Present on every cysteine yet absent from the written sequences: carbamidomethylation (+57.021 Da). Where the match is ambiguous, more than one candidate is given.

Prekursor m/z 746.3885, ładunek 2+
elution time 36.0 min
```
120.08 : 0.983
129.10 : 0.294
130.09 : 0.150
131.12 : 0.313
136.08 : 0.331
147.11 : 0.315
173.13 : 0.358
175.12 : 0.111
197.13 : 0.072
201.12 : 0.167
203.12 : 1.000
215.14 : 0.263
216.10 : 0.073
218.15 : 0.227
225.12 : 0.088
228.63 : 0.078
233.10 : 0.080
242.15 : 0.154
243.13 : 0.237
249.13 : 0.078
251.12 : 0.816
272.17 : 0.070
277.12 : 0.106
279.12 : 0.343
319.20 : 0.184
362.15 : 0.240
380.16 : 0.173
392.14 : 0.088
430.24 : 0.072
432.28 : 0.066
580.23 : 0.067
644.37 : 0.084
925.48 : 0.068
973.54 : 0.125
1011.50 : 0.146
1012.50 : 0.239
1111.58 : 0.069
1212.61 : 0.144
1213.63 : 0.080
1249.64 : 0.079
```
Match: LEFEDITTLGTPR
Chance of being right: 0.99
Formula: C66H106N16O23 | Precursor mass error: +0.5 ppm | Bonds covered: 6 of 12 | Stretches of unproven order: L1-E2, F3-E4, D5-T7, T8-L9, G10-T11
Interpreted peaks: 120.08 = imm. F; 175.12 = y1; 215.14 = a2; 225.12 = b2-H2O; 243.13 = b2; 272.17 = y2; 392.14 = internal-FED; 430.24 = y4; 644.37 = y6; 973.54 = y9; 1249.64 = y11
Probably mixed in: FMTVSSFEEITAK, charge 2, m/z 745.37; its peaks: 147.11 = y1; 218.15 = y2; 279.12 = b2; 319.20 = y3; 380.16 = b3; 432.28 = y4; 1011.50 = y9

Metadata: The digestion used trypsin. Note that the data were acquired on Q Exactive HF with HCD fragmentation.